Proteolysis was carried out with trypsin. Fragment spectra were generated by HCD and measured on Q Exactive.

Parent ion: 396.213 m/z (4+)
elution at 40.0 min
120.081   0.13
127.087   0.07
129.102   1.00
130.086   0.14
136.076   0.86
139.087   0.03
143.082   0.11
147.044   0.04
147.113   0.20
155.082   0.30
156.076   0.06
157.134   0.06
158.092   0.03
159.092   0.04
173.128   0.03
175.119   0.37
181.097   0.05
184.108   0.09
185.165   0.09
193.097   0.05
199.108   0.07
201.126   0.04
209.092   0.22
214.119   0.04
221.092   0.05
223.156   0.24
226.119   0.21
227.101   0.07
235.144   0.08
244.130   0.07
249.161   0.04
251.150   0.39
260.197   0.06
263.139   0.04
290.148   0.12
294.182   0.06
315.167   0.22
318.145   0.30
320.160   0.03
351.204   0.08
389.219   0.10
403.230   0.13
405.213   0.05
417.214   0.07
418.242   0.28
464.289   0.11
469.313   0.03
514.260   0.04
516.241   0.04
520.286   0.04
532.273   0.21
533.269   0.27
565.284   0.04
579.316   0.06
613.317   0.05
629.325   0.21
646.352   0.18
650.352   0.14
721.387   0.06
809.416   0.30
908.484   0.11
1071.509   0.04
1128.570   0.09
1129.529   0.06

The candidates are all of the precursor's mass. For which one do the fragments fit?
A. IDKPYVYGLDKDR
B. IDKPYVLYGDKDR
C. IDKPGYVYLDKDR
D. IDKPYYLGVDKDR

Which one? C, IDKPGYVYLDKDR. A count of matched b and y ions gives 7 for A, 6 for B, 10 for C and 6 for D.

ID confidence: 0.99
Assignments:
immonium Y: 136.076
y1-NH3: 158.092
y1: 175.119
a2: 201.126
y2: 290.148
y5-NH3++: 315.167
internal-PGY: 318.145
internal-GYV: 320.160
y6++: 405.213
internal-PGYV: 417.214
y3: 418.242
y4-NH3: 516.241
y4: 533.269
y10++: 613.317
y5-NH3: 629.325
y5: 646.352
y6: 809.416
y7: 908.484
y9: 1128.570